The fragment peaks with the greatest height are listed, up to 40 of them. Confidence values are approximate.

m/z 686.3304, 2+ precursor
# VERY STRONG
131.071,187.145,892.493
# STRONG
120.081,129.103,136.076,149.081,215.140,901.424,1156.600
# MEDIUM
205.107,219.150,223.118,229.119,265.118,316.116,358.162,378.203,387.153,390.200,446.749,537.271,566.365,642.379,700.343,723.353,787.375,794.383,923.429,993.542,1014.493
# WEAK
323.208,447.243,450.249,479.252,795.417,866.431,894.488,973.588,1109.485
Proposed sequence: LDELNSSYFQR
Conf.: 0.99
Chemical formula: C60H90N16O21; Calculated monoisotopic mass: 1370.6466 Da; Matched intensity: 21%; Bond coverage: 6 of 10; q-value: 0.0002; From protein: Protein phosphatase PPM8, putative (PF3D7_1135100, Q8II13); Observed mass: 1370.646 Da; Stretches of unproven order: L1-D2, S7-Y8, F9-R11
Annotated peaks:
120.081  F immonium
136.076  Y immonium
229.119  b_2
358.162  b_3
450.249  y_3
700.343  y_5
787.375  y_6
901.424  y_7
Likely also present: TIYTPGSTVLYR (2+), giving b_2 215.140, b_3 378.203, b_4 479.252, y_8 892.493, y_9 993.542, y_10 1156.600

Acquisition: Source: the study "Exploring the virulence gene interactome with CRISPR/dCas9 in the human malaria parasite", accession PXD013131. Species: Plasmodium falciparum 3D7. The protein sample was treated with trypsin for digestion. Tandem mass spectra were obtained on Q Exactive HF-X by means of HCD fragmentation.